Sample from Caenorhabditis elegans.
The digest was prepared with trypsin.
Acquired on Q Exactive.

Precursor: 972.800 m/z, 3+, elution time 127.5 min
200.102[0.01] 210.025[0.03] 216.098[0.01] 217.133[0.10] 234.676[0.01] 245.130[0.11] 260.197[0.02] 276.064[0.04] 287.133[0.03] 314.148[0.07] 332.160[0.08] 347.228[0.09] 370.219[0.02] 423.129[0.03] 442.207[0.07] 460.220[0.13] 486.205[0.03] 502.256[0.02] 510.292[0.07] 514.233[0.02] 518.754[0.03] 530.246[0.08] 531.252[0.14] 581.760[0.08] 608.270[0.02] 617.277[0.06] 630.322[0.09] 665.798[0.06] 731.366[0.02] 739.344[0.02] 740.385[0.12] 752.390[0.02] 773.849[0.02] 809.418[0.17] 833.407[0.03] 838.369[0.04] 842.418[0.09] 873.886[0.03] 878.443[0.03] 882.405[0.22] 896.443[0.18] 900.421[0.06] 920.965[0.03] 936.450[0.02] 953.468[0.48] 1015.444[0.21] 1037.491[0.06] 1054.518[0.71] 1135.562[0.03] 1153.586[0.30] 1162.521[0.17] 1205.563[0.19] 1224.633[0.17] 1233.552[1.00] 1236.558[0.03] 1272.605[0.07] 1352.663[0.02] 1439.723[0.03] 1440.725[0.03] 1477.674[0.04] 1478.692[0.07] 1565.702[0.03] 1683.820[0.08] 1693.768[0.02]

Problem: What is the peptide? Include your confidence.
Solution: RVNC[Carbamidomethyl]PLC[Carbamidomethyl]DFAPFSQAVTGSGNQYSIK (99%)

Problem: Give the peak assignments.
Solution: 260.197 is y2, 347.228 is y3, 510.292 is y4, 752.390 is y6, 809.418 is y7, 896.443 is y8, 953.468 is y9, 1054.518 is y10, 1153.586 is y11, 1224.633 is y12, 1352.663 is y13, 1439.723 is y14, 1683.820 is y16, 842.418 is y16++, 370.219 is b3, 530.246 is b4, 740.385 is b6, 900.421 is b7, 1015.444 is b8, 1162.521 is b9, 581.760 is b9++, 1233.552 is b10, 617.277 is b10++, 665.798 is b11++, 1477.674 is b12, 739.344 is b12++, 882.405 is b15++, 878.443 is y8-H2O, 936.450 is y9-NH3, 1037.491 is y10-NH3, 518.754 is y10-H2O++, 1135.562 is y11-H2O, 833.407 is y16-H2O++, 442.207 is b7-NH3++, 608.270 is b10-H2O++, 773.849 is b13-H2O++, 838.369 is b14-NH3++, 873.886 is b15-NH3++, 502.256 is a4, 1205.563 is a10, 200.102 is internal QA, 216.098 is internal SQ, 217.133 is internal PF-CO, 245.130 is internal PF, 276.064 is internal C[Carbamidomethyl]D, 287.133 is internal SQA, 314.148 is internal PFS-H2O, 332.160 is internal PFS, 460.220 is internal PFSQ, 486.205 is internal PLC[Carbamidomethyl]D, 531.252 is internal PFSQA, 630.322 is internal PFSQAV, 1440.725 is y14 M+1

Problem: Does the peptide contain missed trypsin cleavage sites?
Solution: missed=1; after R1.

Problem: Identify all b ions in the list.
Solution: b3, b4, b6, b7, b8, b9, b10, b11, b12 and b15.